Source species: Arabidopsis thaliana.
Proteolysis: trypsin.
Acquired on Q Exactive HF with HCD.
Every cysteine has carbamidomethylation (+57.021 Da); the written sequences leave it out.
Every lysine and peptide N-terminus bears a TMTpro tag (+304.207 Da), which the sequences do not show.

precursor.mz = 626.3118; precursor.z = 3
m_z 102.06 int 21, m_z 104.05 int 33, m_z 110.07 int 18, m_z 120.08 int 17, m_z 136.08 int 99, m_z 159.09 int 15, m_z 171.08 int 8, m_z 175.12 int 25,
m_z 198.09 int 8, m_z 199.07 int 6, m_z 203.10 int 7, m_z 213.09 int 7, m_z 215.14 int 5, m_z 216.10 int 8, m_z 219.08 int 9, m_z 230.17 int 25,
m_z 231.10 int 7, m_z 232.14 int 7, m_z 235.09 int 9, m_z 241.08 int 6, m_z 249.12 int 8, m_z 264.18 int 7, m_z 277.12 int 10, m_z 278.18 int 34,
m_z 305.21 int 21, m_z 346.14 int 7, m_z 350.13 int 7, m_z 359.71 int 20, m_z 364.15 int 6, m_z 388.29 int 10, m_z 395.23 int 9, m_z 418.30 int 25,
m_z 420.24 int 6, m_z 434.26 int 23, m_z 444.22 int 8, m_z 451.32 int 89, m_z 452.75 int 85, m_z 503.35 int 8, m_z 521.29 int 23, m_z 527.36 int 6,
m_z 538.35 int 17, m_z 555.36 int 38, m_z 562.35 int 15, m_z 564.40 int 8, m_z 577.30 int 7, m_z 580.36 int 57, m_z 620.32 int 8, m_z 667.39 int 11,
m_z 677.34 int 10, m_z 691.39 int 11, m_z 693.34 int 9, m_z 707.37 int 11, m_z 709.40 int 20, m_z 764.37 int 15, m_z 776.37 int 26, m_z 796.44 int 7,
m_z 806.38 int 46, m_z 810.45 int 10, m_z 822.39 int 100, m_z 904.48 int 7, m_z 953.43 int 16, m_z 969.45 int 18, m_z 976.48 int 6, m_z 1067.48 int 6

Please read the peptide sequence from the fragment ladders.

In neutral form, the 3+ precursor at m/z 626.3118 has a mass of 1875.914 Da.

Reading from the C-terminal end, the y series starts at water plus a proton (19.018):
y1 451.32: +432.30 = K(+304.21)
y2 580.36: +129.04 = E
y3 709.40: +129.04 = E
y4 810.45: +101.05 = T
Subtracting the last y ion from MH+: 1066.47 = a gap, not read here

b series, reading in from the N-terminus, initial value a proton (1.007):
b1 434.26: +433.25 = E with the terminal +304.21
b2 521.29: +87.03 = S
b3 707.37: +186.08 = W
b4 822.39: +115.02 = D
b5 953.43: +131.04 = M
b6 1067.48: +114.05 = N

So the match is ESWDMNTEEK, and its mass works out to 1875.917 Da.

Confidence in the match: confident, 99%
Peak labels:
102.06 Imm-E
104.05 Imm-M
159.09 Imm-W
305.21 whole tag
434.26 b(1)
451.32 y(1)
521.29 b(2)
562.35 y(2)-H2O
580.36 y(2)
691.39 y(3)-H2O
707.37 b(3)
709.40 y(3)
810.45 y(4)
822.39 b(4)
953.43 b(5)
1067.48 b(6)
Apparently also in the isolation window: DEAGEYLEESK (3+), giving y(2) 538.35, b(3) 620.32, y(3) 667.39, b(4) 677.34, y(4) 796.44, b(5) 806.38, b(6) 969.45